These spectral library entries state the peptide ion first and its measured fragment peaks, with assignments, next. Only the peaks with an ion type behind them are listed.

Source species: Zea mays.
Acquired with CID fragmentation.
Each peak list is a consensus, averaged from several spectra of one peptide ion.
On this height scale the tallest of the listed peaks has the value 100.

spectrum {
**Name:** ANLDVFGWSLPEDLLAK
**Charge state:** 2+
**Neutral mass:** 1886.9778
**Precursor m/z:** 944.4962
* 218.147 -> 12.2 "y2"
* 414.193 -> 46.9 "b4"
* 442.225 -> 16.0 "int. NLDV"
* 485.266 -> 25.6 "a5"
* 496.229 -> 16.3 "b5-17"
* 513.256 -> 66.0 "b5"
* 632.335 -> 12.5 "a6"
* 643.298 -> 21.8 "b6-17"
* 660.325 -> 36.4 "b6"
* 700.315 -> 18.3 "b7-17"
* 717.346 -> 28.3 "b7"
* 785.431 -> 100.0 "y7"
* 875.434 -> 13.2 "a8"
* 886.398 -> 15.1 "b8-17"
* 898.513 -> 46.6 "y8"
* 903.425 -> 28.6 "b8"
* 985.543 -> 85.1 "y9"
* 990.450 -> 14.4 "b9"
* 1085.528 -> 19.2 "b10-18"
* 1171.627 -> 26.7 "y10"
* 1228.644 -> 59.9 "y11"
* 1375.708 -> 21.7 "y12"
* 1376.718 -> 22.5 "y12 isotope"
}
Certainty: 0.99

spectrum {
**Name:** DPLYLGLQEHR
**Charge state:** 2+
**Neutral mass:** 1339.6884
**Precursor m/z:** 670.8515
* 213.082 -> 5.2 "b2"
* 308.156 -> 4.2 "b3-18"
* 312.170 -> 6.2 "y2"
* 326.166 -> 26.7 "b3"
* 327.165 -> 5.2 "b3 isotope"
* 374.202 -> 4.8 "int. PLY"
* 461.233 -> 9.1 "a4"
* 471.219 -> 2.9 "b4-18"
* 489.227 -> 24.6 "b4"
* 508.263 -> 6.7 "y8^2"
* 569.269 -> 15.3 "y4"
* 574.315 -> 4.3 "a5"
* 602.310 -> 17.0 "b5"
* 613.329 -> 20.2 "y10^2"
* 659.330 -> 7.1 "b6"
* 661.833 -> 6.8 "precursor-18^2"
* 662.335 -> 7.5 "precursor-17^2"
* 682.353 -> 14.3 "y5"
* 722.352 -> 6.8 "y6-17"
* 739.373 -> 100.0 "y6"
* 772.410 -> 4.5 "b7"
* 835.429 -> 6.5 "y7-17"
* 852.456 -> 84.2 "y7"
* 1015.518 -> 52.9 "y8"
* 1128.596 -> 8.5 "y9"
}
Certainty: 0.99

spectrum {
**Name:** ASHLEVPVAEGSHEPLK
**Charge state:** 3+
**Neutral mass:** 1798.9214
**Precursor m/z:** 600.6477
* 296.130 -> 13.9 "b3"
* 357.243 -> 13.4 "y3"
* 367.689 -> 12.8 "b7^2"
* 409.212 -> 12.1 "b4"
* 448.720 -> 6.9 "y8^2"
* 468.273 -> 7.4 "y4-18"
* 479.253 -> 10.7 "int. HLEV"
* 484.239 -> 9.4 "y9^2"
* 486.283 -> 11.2 "y4"
* 510.259 -> 6.7 "a5"
* 538.253 -> 46.3 "b5"
* 547.950 -> 12.7 "y15^3"
* 582.298 -> 23.3 "y11^2"
* 609.327 -> 11.7 "a6"
* 619.312 -> 10.1 "b6-18"
* 623.342 -> 12.6 "y5"
* 637.321 -> 100.0 "b6"
* 710.372 -> 10.6 "y6"
* 722.336 -> 12.2 "b14^2"
* 734.371 -> 9.3 "b7"
* 767.394 -> 39.9 "y7"
* 833.440 -> 19.2 "b8"
* 878.423 -> 8.6 "y8-18"
* 896.434 -> 33.7 "y8"
* 904.474 -> 7.6 "b9"
* 949.460 -> 7.7 "y9-18"
* 967.471 -> 54.3 "y9"
* 1066.539 -> 10.3 "y10"
* 1163.588 -> 8.9 "y11"
}
Certainty: 0.99

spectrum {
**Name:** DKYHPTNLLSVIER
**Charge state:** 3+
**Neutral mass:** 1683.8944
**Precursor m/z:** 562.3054
* 417.237 -> 16.5 "y3"
* 485.237 -> 11.4 "b8^2"
* 516.248 -> 5.5 "a4"
* 516.306 -> 16.0 "y4"
* 541.776 -> 9.5 "b9^2"
* 544.245 -> 11.0 "b4"
* 571.322 -> 11.9 "y10^2"
* 603.337 -> 100.0 "y5"
* 716.419 -> 27.8 "y6"
* 721.383 -> 9.8 "y12^2"
* 829.500 -> 6.1 "y7"
* 856.386 -> 18.3 "b7"
* 943.546 -> 6.2 "y8"
* 969.465 -> 25.9 "b8"
* 1141.639 -> 4.0 "y10"
}
Certainty: 0.99